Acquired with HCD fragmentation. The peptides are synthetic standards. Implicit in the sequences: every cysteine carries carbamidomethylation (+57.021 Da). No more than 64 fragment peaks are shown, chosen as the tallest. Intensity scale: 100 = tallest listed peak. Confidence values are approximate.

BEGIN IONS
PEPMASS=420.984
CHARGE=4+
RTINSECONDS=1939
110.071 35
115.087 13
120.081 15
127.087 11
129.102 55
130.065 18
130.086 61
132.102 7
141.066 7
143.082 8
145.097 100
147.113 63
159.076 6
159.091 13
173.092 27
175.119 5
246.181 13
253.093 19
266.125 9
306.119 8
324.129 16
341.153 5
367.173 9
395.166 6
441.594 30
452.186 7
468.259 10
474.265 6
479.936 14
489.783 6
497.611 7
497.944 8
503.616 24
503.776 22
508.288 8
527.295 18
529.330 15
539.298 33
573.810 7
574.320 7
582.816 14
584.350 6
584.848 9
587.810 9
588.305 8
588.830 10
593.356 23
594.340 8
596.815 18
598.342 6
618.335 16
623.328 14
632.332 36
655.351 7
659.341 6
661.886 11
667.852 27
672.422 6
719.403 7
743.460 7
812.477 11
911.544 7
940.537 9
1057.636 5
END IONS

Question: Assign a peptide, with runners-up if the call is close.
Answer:
#1 TAADHQTILRAWAVK	0.99

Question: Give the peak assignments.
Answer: 110.071 immonium H, 115.087 int. AA-CO, 129.102 y1-H2O, 130.086 y1-NH3, 143.082 int. AA, 145.097 a2, 147.113 y1, 159.091 immonium W, 173.092 b2, 246.181 y2, 253.093 int. DH, 266.125 int. HQ, 324.129 int. ADH, 367.173 int. HQT, 395.166 int. AADH, 441.594 y11³⁺, 452.186 int. ADHQ, 479.936 y12³⁺, 503.616 y13³⁺, 527.295 y14³⁺, 529.330 y9²⁺, 584.350 y10-H2O²⁺, 584.848 y10-NH3²⁺, 593.356 y10²⁺, 661.886 y11²⁺, 719.403 y12²⁺

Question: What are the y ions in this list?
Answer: y1, y2, y9, y10, y11, y12, y13 and y14.